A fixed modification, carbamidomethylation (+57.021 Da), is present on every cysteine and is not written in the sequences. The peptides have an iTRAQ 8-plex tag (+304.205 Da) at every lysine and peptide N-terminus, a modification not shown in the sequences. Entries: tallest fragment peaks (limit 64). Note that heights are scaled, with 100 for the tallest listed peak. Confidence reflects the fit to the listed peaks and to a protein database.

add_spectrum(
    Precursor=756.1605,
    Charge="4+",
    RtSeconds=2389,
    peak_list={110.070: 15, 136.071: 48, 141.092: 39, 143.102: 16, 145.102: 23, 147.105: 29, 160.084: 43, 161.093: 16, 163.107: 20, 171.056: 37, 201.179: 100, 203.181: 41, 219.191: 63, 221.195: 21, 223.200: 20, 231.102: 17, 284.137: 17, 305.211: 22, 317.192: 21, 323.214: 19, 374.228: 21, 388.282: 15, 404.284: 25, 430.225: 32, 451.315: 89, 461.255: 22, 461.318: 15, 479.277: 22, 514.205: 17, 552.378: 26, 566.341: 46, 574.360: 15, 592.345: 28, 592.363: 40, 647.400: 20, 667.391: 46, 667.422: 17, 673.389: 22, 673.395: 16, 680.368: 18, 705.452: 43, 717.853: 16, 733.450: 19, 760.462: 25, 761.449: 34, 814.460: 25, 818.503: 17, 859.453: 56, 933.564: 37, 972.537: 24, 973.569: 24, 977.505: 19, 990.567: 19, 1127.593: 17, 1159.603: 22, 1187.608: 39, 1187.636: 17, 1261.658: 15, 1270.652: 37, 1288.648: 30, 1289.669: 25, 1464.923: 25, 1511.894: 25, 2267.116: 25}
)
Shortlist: {"SSILLDVKPWDDETDM[Oxidation]TK": "very likely, 90%"}
PTMs: oxidation on M16; Molecular formula: C112[13C]21H217N30[15N]3O43S; Theoretical neutral mass: 3020.6144 Da; Mass error: -0.5 ppm; Matched intensity: 16%; Bond coverage: 6 of 17; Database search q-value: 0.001; Measured neutral mass: 3020.613 Da; Order taken from the database: S1-S2, L5-D6, V7-K8, P9-T17
Peak labels:
305.211	intact tag
451.315	y1
479.277	b2
574.360	b3-H2O
592.363	b3
705.452	b4
933.564	b6
1464.923	b8

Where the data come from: Taxon: Mus musculus. Conditions of this sample: material: cultured fibroblast cells; time: 24 h treatment; medium: DMEM with 10% fetal bovine serum; mixed in run: normal NIH-3T3 and Ras-transformed NIH-3T3 cells treated with vehicle (DMSO), geldanamycin, PU-H71 or pochoxime A. The digestion used trypsin. The peptides were measured on TripleTOF 5600.